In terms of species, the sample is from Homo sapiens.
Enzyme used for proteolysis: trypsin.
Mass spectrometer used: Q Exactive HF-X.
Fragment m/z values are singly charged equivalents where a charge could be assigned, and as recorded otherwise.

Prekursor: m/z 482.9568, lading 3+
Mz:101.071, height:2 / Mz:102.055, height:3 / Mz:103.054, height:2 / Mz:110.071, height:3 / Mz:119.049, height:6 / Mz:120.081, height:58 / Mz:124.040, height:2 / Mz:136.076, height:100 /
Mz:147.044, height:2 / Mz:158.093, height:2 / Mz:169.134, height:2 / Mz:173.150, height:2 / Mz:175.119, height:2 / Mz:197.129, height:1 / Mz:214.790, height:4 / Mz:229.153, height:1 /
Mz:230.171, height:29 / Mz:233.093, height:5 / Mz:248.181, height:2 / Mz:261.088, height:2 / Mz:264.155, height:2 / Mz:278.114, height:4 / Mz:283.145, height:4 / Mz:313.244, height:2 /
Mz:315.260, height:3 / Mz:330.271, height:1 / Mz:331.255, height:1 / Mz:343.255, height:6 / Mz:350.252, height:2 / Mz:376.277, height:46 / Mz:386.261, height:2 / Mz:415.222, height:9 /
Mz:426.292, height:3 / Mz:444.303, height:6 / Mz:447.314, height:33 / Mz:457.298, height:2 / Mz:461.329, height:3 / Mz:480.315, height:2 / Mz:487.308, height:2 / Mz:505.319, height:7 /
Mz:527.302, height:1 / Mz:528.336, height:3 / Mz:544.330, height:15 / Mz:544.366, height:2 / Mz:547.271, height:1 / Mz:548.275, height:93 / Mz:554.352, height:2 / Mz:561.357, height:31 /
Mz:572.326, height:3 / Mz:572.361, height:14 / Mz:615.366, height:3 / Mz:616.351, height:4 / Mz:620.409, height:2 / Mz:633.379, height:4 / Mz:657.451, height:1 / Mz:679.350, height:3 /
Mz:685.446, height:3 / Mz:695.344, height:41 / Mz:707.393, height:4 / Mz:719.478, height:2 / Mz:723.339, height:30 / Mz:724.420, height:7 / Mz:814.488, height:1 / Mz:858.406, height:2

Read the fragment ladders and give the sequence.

Neutral precursor mass: 1445.849 Da, from m/z 482.9568 at charge 3+.

y-ion series, C-terminus onward, starting at 19.018 (water plus a proton):
y1 376.277: +357.259 = K(+229.16)
y2 505.319: +129.042 = E
y3 633.379: +128.060 = Q
Subtract the last y ion from the whole peptide (MH+): 813.48 = a gap that this step does not resolve

Here is the b series, read from the N-terminus and starting from a proton (1.007):
b1 343.255: +342.248 = L/I with the terminal +229.16
b2 444.303: +101.048 = T
b3 572.361: +128.058 = Q
b4 685.446: +113.085 = L/I
b5 814.488: +129.042 = E
From the final b ion to the full peptide (MH+, water subtracted): 614.36 = a gap that this step does not resolve

Sequence matched: [TMT6plex]-ITQLEQEK[TMT6plex] (theoretical mass 1445.850 Da). The steps do not tell L from I, so the letters chosen there are not shown by the ladders.

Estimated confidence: 0.99
Peak labels:
m/z 101.07: immonium Q
m/z 102.06: immonium E
m/z 230.17: intact tag
m/z 315.26: a1
m/z 343.26: b1
m/z 376.28: y1
m/z 426.29: b2-H2O
m/z 444.30: b2
m/z 487.31: y2-H2O
m/z 505.32: y2
m/z 544.37: a3
m/z 554.35: b3-H2O
m/z 572.36: b3
m/z 615.37: y3-H2O
m/z 616.35: y3-NH3
m/z 633.38: y3
m/z 657.45: a4
m/z 685.45: b4
m/z 814.49: b5